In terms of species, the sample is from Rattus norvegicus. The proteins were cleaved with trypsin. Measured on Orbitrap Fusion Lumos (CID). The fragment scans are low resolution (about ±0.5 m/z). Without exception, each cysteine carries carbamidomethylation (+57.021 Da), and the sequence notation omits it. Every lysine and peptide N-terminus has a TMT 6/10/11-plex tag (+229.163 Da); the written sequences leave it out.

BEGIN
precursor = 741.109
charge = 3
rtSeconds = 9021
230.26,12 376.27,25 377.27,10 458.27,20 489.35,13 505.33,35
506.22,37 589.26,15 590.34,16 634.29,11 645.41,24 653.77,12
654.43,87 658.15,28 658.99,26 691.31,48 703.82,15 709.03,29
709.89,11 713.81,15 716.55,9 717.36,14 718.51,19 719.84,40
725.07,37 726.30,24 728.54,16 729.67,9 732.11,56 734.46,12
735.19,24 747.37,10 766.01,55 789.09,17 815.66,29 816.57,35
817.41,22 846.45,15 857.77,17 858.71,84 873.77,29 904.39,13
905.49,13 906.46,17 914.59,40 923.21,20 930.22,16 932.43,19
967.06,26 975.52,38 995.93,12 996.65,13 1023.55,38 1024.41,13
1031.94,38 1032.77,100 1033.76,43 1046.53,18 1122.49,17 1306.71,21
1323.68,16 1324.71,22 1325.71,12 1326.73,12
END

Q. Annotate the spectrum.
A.
376.27 → y1 +K
645.41 → y4 +GLV
815.66 → y6 +GL
914.59 → y7 +V
766.01 → y11 2+
932.43 → y14 2+ +FAD
505.33 → b2 +QF
691.31 → b4 +AD
654.43 → b8 2+
703.82 → b9 2+ +V
732.11 → b10 2+ +G
789.09 → b11 2+ +L
458.27 → y2-NH3 or y7 2+
735.19 → precursor-H2O 3+

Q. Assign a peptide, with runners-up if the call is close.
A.
- QFADSKGDVGLGLVK (confident)

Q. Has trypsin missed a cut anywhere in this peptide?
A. It contains 1, located after K6.

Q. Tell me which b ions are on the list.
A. b2, b4, b8, b9, b10 and b11.